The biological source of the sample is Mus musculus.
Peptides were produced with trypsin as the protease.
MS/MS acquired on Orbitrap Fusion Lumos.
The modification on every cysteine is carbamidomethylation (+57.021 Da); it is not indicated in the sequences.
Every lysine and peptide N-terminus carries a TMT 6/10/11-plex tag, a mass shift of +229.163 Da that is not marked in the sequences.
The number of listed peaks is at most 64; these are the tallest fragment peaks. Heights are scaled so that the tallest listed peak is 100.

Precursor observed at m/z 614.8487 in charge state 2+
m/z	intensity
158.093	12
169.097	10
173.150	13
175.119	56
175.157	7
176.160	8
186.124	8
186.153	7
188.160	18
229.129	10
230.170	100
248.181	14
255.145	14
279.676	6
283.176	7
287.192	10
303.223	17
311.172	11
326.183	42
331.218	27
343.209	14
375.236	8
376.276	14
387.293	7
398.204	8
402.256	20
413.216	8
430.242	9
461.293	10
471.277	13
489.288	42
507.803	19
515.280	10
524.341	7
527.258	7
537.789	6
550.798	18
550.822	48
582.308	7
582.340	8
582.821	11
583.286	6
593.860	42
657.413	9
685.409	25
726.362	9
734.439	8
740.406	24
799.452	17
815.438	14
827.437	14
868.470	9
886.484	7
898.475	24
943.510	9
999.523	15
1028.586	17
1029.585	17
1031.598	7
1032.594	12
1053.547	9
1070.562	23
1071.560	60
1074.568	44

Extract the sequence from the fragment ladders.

At charge 2+, a precursor m/z of 614.8487 gives a neutral mass of 1227.683 Da.

The y series goes from the C-terminus, and its starting value is water plus a proton (19.018):
y1 175.119: +156.101 = R
y3 343.209: +168.090 = perhaps A + P (order unknown)
y4 430.242: +87.033 = S
y 740.406: +310.164 = a gap of unknown composition
y 827.437: +87.031 = S
y 898.475: +71.038 = A
From the end of the y ladder to the whole peptide (MH+): 330.22 = T with the terminal +229.16

Reading the b ions from the N-terminus, with a proton (1.007) as the start:
b1 331.218: +330.211 = T with the terminal +229.16
b2 402.256: +71.038 = A
b3 489.288: +87.032 = S
b5 685.409: +196.121 = perhaps P + V (order unknown)
b6 799.452: +114.043 = N
b7 886.484: +87.032 = S
Gap from the last b ion to MH+ - H2O: 324.20 = a gap of unknown composition

So far the sequence reads TAS(196.121 Da)NS(168.090 Da)R, with masses in place of the unread parts.

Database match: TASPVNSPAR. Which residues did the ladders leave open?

PV weighs 196.121, for the gap of 196.121.
PA weighs 168.090, for the gap of 168.090.
Whole peptide: calculated 1227.677 Da, measured 1227.683.

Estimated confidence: 0.99
Interpreted peaks: y1-NH3 158.093, y1 175.119, y2-NH3 229.129, intact tag 230.170, a1 303.223, PVN internal 311.172, y3-NH3 326.183, b1 331.218, y3 343.209, SPVN internal 398.204, b2 402.256, y4-NH3 413.216, y4 430.242, a3 461.293, b3-H2O 471.277, b3 489.288, y5-NH3 527.258, a5 657.413, b5 685.409, y7 740.406, b6 799.452, y8 827.437, b7-H2O 868.470, b7 886.484, y9 898.475